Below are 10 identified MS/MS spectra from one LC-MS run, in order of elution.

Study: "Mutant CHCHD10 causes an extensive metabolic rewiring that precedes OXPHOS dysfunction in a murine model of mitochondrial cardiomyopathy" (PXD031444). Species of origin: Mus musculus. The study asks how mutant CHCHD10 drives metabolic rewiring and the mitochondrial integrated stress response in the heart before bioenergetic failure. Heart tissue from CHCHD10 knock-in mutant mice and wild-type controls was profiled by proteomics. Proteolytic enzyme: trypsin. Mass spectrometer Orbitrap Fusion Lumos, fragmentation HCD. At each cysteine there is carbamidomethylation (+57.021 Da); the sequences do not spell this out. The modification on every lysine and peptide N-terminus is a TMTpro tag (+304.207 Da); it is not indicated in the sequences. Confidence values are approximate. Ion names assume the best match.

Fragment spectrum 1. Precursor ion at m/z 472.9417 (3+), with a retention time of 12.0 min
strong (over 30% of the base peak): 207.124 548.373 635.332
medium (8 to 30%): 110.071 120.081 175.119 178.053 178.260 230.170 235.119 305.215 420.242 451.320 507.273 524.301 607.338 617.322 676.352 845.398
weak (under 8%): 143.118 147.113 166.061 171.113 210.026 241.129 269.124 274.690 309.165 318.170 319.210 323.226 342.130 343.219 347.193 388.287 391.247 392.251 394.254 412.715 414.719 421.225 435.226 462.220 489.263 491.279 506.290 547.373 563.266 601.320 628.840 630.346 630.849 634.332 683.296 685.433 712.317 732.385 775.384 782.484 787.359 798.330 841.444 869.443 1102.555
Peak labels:
- H immonium, 110.07
- internal PH-CO, 207.12
- internal PH, 235.12
- y2^2, 274.69
- whole tag, 305.22
- y3^2, 343.22
- a1, 392.25
- b1, 420.24
- b5^2, 435.23
- y1, 451.32
- b2-H2O, 489.26
- b2, 507.27
- y2, 548.37
- a3, 607.34
- b3-H2O, 617.32
- b3, 635.33
- y3, 685.43
- b4, 732.39
- y4, 782.48
- a5, 841.44
- b5, 869.44
Likeliest peptide: DSQPHPK (99%)
Mods: only the fixed ones | Calculated mass: 1415.8018 Da | Explained intensity: 60% | Taxon: Mus musculus

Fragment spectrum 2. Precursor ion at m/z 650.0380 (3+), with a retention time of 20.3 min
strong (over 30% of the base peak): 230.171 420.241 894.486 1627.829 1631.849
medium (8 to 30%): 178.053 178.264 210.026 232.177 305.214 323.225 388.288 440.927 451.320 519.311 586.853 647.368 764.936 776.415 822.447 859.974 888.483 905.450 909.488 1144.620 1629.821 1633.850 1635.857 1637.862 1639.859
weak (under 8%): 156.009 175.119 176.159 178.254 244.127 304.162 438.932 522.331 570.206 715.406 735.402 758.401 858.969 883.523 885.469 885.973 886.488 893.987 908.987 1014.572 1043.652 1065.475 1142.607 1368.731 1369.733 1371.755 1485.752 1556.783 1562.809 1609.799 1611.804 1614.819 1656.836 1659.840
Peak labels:
- whole tag, 305.21
- b1, 420.24
- y1, 451.32
- b2, 519.31
- y3^2, 522.33
- y4^2, 586.85
- b3, 647.37
- y6^2, 715.41
- b4-H2O, 758.40
- y7^2, 764.94
- b4, 776.42
- b5, 905.45
- y3, 1043.65
- b6, 1065.48
Likeliest peptide: DVQEECKK (99%)
Mods: only the fixed ones | Calculated mass: 1947.0917 Da | Explained intensity: 22% | Taxon: Mus musculus

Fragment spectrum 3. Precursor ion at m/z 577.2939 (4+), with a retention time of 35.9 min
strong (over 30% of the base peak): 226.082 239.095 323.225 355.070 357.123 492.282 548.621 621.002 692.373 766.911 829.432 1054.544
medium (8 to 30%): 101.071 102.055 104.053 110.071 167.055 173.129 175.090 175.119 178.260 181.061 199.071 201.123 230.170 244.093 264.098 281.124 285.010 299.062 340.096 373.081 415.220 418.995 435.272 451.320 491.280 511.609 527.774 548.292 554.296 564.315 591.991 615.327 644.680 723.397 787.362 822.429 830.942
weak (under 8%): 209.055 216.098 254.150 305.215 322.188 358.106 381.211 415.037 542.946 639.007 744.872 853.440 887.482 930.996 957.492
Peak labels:
- Q immonium, 101.07
- E immonium, 102.06
- M immonium, 104.05
- H immonium, 110.07
- y1, 175.12
- whole tag, 305.22
- y2, 322.19
- y6^2, 415.22
- y3, 435.27
- y8^2, 527.77
- y4, 564.32
- y5, 692.37
- y6, 829.43
- y7, 957.49
- y8, 1054.54
Likeliest peptide: ENMASLQSSPQHQELFR (99%)
Mods: only the fixed ones | Calculated mass: 2305.1446 Da | Explained intensity: 22% | Taxon: Mus musculus

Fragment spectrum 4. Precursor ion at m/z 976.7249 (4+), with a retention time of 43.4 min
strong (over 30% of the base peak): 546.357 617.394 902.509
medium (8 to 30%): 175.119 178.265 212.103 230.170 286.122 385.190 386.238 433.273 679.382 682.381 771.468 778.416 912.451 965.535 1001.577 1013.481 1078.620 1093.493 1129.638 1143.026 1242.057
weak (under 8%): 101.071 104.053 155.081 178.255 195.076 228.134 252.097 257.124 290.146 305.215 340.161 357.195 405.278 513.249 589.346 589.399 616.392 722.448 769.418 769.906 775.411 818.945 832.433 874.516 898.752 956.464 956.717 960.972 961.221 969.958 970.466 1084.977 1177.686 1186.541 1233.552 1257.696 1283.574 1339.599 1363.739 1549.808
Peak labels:
- Q immonium, 101.07
- M immonium, 104.05
- internal PG, 155.08
- y1, 175.12
- internal VQ, 228.13
- internal QQ, 257.12
- internal PGM, 286.12
- y2, 290.15
- whole tag, 305.22
- internal PGMV, 385.19
- a1, 405.28
- b1, 433.27
- internal PGMVQ, 513.25
- b2, 546.36
- y7^2, 589.35
- a3, 589.40
- b3, 617.39
- y9^2, 682.38
- y3, 722.45
- b5, 771.47
- y11^2, 775.41
- y12^2, 832.43
- a6, 874.52
- b6, 902.51
- y13^2, 912.45
- y5, 965.54
- y14^2, 969.96
- y14^2 13C, 970.47
- b7, 1001.58
- y15^2, 1013.48
- y6, 1078.62
- y16-NH3^2, 1084.98
- y16^2, 1093.49
- b8, 1129.64
- y17^2, 1143.03
- y7, 1177.69
- y18^2, 1186.54
- y19-NH3^2, 1242.06
- b9, 1257.70
- y9, 1363.74
- y11, 1549.81
Likeliest peptide: QLAPGMVQQM(ox)QSVCSDCNGEGEVINEKDR (99%)
Mods: oxidation on M10 | Calculated mass: 3902.8516 Da | Explained intensity: 77% | Taxon: Mus musculus

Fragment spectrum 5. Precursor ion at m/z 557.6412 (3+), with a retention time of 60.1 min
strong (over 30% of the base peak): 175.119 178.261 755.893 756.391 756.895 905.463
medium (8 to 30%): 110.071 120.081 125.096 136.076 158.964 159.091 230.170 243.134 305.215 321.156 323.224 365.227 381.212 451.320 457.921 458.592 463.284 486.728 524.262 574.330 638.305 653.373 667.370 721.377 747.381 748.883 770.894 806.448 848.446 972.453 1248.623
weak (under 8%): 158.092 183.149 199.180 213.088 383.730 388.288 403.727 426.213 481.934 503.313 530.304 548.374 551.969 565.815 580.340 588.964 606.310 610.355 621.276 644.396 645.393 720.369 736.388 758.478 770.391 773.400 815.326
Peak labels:
- F immonium, 120.08
- Y immonium, 136.08
- y1-NH3, 158.09
- W immonium, 159.09
- y1, 175.12
- whole tag, 305.22
- y2-NH3, 321.16
- b4^2, 383.73
- b5-NH3^2, 403.73
- b2, 463.28
- y3, 524.26
- parent-NH3^3, 551.97
- b8-NH3^2, 565.82
- b8^2, 574.33
- b3, 610.36
- y4-NH3, 621.28
- y4, 638.31
- b9^2, 667.37
- b5-NH3, 806.45
- y6, 848.45
- y7, 905.46
- y10-NH3, 1248.62
Likeliest peptide: TGFRGPLNWYR (99%)
Mods: only the fixed ones | Calculated mass: 1669.9013 Da | Explained intensity: 31% | Taxon: Mus musculus

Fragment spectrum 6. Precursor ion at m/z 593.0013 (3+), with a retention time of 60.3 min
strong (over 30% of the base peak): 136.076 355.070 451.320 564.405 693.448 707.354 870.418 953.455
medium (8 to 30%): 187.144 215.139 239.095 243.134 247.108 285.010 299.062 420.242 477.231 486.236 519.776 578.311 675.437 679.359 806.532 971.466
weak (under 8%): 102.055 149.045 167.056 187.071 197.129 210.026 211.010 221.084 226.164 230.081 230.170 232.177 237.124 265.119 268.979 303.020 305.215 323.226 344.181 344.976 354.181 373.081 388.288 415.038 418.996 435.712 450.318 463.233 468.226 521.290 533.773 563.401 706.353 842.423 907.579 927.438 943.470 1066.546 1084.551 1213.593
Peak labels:
- E immonium, 102.06
- Y immonium, 136.08
- internal GE, 187.07
- internal TL-CO, 187.14
- internal TL-H2O, 197.13
- internal TL, 215.14
- y1^2, 226.16
- internal YT-CO, 237.12
- internal LE, 243.13
- internal YT-H2O, 247.11
- internal YT, 265.12
- whole tag, 305.22
- internal TLE, 344.18
- b1, 420.24
- y1, 451.32
- b2, 521.29
- y2, 564.41
- b3, 578.31
- y3-H2O, 675.44
- a4, 679.36
- y3, 693.45
- b4, 707.35
- y4, 806.53
- a5, 842.42
- b5, 870.42
- y5, 907.58
- a6, 943.47
- b6-H2O, 953.46
- b6, 971.47
- b7-H2O, 1066.55
- b7, 1084.55
- b8, 1213.59
Likeliest peptide: DTGEYTLELK (99%)
Mods: only the fixed ones | Calculated mass: 1775.9802 Da | Explained intensity: 71% | Taxon: Mus musculus

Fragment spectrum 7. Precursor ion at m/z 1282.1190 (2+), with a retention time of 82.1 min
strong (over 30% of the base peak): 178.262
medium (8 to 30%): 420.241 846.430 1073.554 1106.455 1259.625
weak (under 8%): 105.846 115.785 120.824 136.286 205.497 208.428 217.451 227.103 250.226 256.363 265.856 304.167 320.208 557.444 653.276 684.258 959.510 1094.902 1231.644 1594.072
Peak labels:
- b1, 420.24
- b5, 846.43
- b6, 959.51
- b7, 1073.55
- y12, 1106.46
- a8, 1231.64
- b8, 1259.63
Likeliest peptide: DPSQNINWVVPEGGGGPAYNGM (90%)
Mods: only the fixed ones | Calculated mass: 2562.2134 Da | Explained intensity: 33% | Taxon: Mus musculus

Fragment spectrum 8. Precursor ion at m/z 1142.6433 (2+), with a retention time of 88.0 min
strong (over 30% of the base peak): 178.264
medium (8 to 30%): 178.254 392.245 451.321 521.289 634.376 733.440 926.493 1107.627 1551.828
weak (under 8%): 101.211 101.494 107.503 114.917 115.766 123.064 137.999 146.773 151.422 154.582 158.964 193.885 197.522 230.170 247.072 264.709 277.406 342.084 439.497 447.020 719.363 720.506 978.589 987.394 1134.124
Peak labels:
- b1, 392.25
- y1, 451.32
- b2, 521.29
- b3, 634.38
- y3, 720.51
- b4, 733.44
- y5, 978.59
- y6, 1107.63
- parent-NH3^2, 1134.12
- y10, 1551.83
Likeliest peptide: SELVAMLEEEELRK (99%)
Mods: only the fixed ones | Calculated mass: 2283.2641 Da | Explained intensity: 32% | Taxon: Mus musculus

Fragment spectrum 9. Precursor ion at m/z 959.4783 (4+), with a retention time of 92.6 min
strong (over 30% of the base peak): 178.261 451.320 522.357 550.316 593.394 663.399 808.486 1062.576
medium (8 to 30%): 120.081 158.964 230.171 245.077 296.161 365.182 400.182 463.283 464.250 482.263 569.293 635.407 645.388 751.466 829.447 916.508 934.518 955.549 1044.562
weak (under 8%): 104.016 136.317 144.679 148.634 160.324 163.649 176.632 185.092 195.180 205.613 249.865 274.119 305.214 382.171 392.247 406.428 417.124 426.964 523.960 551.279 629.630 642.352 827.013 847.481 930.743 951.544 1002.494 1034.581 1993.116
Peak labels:
- F immonium, 120.08
- internal PS, 185.09
- internal DE, 245.08
- internal PPT, 296.16
- whole tag, 305.21
- b1, 392.25
- internal PSSQ, 400.18
- internal GDED, 417.12
- y1, 451.32
- b2, 463.28
- internal PPTSV, 482.26
- y2, 522.36
- b3, 550.32
- internal PPTSVS, 569.29
- y3, 593.39
- a4, 635.41
- b4-H2O, 645.39
- b4, 663.40
- y5, 751.47
- y6, 808.49
- b6, 847.48
- b7-H2O, 916.51
- b7, 934.52
- y7, 955.55
- a8, 1034.58
- b8-H2O, 1044.56
- b8, 1062.58
Likeliest peptide: SASLPSSQPPTSVSLFGDEDEEDSLFGSAAAK (90%)
Mods: only the fixed ones | Calculated mass: 3833.8980 Da | Explained intensity: 69% | Taxon: Mus musculus

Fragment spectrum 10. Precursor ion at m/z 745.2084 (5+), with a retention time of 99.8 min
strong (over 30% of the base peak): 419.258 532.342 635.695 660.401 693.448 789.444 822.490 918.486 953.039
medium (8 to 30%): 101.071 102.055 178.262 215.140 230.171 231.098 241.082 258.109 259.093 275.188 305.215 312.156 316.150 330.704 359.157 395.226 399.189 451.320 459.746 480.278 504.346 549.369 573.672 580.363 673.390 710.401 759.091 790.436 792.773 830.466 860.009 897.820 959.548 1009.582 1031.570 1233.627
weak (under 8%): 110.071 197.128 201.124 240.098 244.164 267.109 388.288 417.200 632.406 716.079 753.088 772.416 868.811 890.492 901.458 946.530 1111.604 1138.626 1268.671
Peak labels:
- Q immonium, 101.07
- E immonium, 102.06
- H immonium, 110.07
- internal LT-H2O, 197.13
- internal IS, 201.12
- internal LT, 215.14
- internal TE, 231.10
- internal QE-H2O, 240.10
- internal EE-H2O, 241.08
- internal QE, 258.11
- internal EE, 259.09
- internal HE, 267.11
- whole tag, 305.22
- internal ISD, 316.15
- internal TEQ, 359.16
- internal SDLT, 417.20
- b1, 419.26
- y1, 451.32
- y5^2, 480.28
- a2, 504.35
- b2, 532.34
- y10^3, 573.67
- y2, 580.36
- a3, 632.41
- y12^3, 635.70
- b3, 660.40
- y13^3, 673.39
- y3, 693.45
- y14^3, 716.08
- y15^3, 759.09
- b4-NH3, 772.42
- b4, 789.44
- y16^3, 792.77
- y4, 822.49
- y17^3, 830.47
- y10^2, 860.01
- y18^3, 868.81
- a5, 890.49
- y19^3, 897.82
- b5-NH3, 901.46
- b5, 918.49
- y12^2, 953.04
- y5, 959.55
- y13^2, 1009.58
- b6, 1031.57
- b8, 1233.63
Likeliest peptide: NLQEEISDLTEQLGEGGKNVHELEK (99%)
Mods: only the fixed ones | Calculated mass: 3720.9992 Da | Explained intensity: 82% | Taxon: Mus musculus